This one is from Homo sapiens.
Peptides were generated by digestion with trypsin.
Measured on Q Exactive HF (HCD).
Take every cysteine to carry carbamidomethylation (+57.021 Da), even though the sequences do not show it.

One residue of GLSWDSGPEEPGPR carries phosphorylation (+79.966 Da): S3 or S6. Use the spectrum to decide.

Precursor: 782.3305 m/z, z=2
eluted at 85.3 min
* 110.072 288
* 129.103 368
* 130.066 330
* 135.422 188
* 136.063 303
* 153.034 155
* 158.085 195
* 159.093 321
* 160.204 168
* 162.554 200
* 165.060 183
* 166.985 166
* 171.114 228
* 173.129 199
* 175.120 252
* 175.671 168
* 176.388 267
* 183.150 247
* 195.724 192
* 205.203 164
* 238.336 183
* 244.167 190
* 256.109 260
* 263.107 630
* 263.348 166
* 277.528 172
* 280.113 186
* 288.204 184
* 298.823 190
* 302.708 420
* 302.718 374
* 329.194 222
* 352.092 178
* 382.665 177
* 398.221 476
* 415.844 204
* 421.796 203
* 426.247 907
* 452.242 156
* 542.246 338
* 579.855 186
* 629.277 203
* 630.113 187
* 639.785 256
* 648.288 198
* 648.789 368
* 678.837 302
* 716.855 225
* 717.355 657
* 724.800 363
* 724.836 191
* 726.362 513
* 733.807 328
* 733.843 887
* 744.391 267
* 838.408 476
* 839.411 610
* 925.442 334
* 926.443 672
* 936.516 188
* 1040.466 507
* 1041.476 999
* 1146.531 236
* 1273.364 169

Localized to S3: GLS(ph)WDSGPEEPGPR. A modification at S3 accounts for y_9 at 925.442 and y_10 at 1040.466, whereas one at S6 does not.

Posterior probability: 99%
Explained peaks: y_4 426.247; y_10 1040.466; y_8 838.408; y_9 925.442; imm. W 159.093; y_1 175.120; b_2 171.114; y_3 329.194; y_12-H3PO4²⁺ 648.288